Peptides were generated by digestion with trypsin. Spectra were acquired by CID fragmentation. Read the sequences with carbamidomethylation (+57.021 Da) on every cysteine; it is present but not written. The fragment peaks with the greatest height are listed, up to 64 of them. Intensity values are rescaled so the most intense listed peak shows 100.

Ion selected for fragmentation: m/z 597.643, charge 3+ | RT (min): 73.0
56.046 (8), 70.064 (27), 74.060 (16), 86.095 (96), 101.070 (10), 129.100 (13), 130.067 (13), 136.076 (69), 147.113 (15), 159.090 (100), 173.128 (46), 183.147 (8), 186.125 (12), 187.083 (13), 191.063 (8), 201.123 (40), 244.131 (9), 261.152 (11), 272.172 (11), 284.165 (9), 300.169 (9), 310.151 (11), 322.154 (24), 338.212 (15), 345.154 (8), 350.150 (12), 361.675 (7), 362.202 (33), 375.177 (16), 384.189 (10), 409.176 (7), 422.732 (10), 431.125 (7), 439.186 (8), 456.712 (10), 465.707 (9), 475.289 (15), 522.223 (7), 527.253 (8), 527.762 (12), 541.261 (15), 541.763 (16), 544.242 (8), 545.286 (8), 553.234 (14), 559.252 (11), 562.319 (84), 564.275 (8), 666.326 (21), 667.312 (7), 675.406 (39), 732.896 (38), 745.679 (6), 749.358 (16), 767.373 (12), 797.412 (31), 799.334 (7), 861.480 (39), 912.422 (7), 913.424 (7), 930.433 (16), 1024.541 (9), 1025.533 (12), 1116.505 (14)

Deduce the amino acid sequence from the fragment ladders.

The precursor sits at m/z 597.643 with charge 3+, so the neutral mass is 1789.907 Da.

y series, read from the C-terminus, starting from water plus a proton (19.018):
y1 147.113: +128.095 = K
y2 261.152: +114.039 = N
y3 362.202: +101.050 = T
y4 475.289: +113.087 = L/I
y5 562.319: +87.030 = S
y6 675.406: +113.087 = L/I
y7 861.480: +186.074 = W
y8 1024.541: +163.061 = Y
Interval from the last y ion to the full peptide (MH+): 766.37 = an open gap

b series from the N-terminal end, starting value H+ (1.007):
b? 310.151: +309.144 = an open gap
b? 439.186: +129.035 = E
b? 553.234: +114.048 = N
b? 666.326: +113.092 = L/I
b? 767.373: +101.047 = T
b? 930.433: +163.060 = Y
b? 1116.505: +186.072 = W

Combined: <gap 309.144>ENLTYWLSLTNK. These steps give only the mass of each gap. Read L as L or I.

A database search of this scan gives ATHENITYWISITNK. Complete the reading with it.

309.144 Da is ATH, whose residues add up to 309.144.
The peptide's calculated mass is 1789.900 Da.

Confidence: 99%
Ions assigned: 159.090 immonium W, 86.095 immonium L/I, 562.319 y5, 136.076 immonium Y, 173.128 IS-28 internal, 201.123 IS internal, 675.406 y6, 861.480 y7, 362.202 y3, 322.154 YW-28 internal, 666.326 b6, 74.060 y1^2, 930.433 b8, 749.358 b7-18, 375.177 b7-18^2, 147.113 y1, 475.289 y4, 338.212 y6^2, 553.234 b5, 1116.505 b9, 350.150 YW internal, 767.373 b7, 261.152 y2, 310.151 b3, 456.712 b8-18^2, 384.189 b7^2, 422.732 y7-17^2, 1024.541 y8, 244.131 y2-17, 300.169 WI internal, 545.286 y5-17, 439.186 b4, 913.424 b8-18 13C, 912.422 b8-18